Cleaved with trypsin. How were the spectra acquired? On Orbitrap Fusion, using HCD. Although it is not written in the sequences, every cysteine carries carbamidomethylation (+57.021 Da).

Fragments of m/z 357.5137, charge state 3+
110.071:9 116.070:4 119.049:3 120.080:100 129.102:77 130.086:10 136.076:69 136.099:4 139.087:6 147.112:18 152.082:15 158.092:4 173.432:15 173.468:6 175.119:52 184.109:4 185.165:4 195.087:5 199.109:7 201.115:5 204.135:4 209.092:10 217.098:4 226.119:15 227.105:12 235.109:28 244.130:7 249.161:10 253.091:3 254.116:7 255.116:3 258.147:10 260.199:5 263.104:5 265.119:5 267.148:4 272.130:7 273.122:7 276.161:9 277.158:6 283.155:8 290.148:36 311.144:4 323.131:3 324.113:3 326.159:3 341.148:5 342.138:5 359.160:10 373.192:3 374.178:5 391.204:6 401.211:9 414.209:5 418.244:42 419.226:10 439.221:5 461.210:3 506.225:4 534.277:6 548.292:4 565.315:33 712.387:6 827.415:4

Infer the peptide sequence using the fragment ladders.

The precursor is at m/z 357.5137, its charge is 3+, and its neutral mass is 1069.519 Da.

y ions in order from the C-terminus, measured from water plus a proton (19.018):
y1 175.119: +156.101 = R
y2 290.148: +115.029 = D
y3 418.244: +128.096 = K
y4 565.315: +147.071 = F
y5 712.387: +147.072 = F
y6 827.415: +115.028 = D
From the end of the y ladder to the whole peptide (MH+): 243.11 = a gap that may be D + K, or G + W (this step gives no order)

Beginning at a proton (1.007), read the b ions from the N-terminus:
b2 244.130: +243.123 = a gap that may be D + K, or R + S (this step gives no order)
b3 359.160: +115.030 = D
b4 506.225: +147.065 = F

These steps get as far as [243.123]DFFKDR, leaving the gaps open.

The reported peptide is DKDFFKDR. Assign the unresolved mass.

243.123 = DK (calculated 243.122)
Total: 1069.519 Da calculated, 1069.519 Da from the precursor.

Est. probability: 98%
Fragment assignments: 120.080 = immonium F, 158.092 = y1-NH3, 175.119 = y1, 201.115 = y3-NH3²⁺, 226.119 = b2-H2O, 227.105 = b2-NH3, 235.109 = internal DF-CO, 244.130 = b2, 263.104 = internal DF, 272.130 = y2-H2O, 273.122 = y2-NH3, 283.155 = y4²⁺, 290.148 = y2, 341.148 = b3-H2O, 342.138 = b3-NH3, 359.160 = b3, 391.204 = b6²⁺, 401.211 = y3-NH3, 414.209 = y6²⁺, 418.244 = y3, 506.225 = b4, 548.292 = y4-NH3, 565.315 = y4, 712.387 = y5, 827.415 = y6